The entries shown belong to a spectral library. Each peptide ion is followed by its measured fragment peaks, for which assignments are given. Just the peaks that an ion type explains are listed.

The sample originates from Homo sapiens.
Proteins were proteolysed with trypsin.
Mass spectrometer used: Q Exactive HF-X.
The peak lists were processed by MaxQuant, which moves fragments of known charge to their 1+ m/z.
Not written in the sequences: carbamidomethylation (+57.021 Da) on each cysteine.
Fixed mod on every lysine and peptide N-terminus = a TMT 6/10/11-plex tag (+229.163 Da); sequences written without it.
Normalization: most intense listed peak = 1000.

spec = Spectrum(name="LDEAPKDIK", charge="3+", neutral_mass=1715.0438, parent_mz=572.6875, productMz=[102.055, 230.171, 245.182, 315.260, 343.255, 376.277, 458.283, 489.361, 559.330, 586.378, 587.326, 604.388, 658.363, 1058.701, 1129.736, 1227.700, 1373.808], int=[80, 1000, 49, 60, 76, 465, 166, 181, 36, 18, 111, 36, 38, 29, 83, 170, 53], ion=["imm. E", "cleaved tag", "y2^2+", "a1", "b1", "y1", "b2", "y2", "a3", "y3-H2O", "b3", "y3", "b4", "y5", "y6", "b7", "y8"])
Certainty: 99%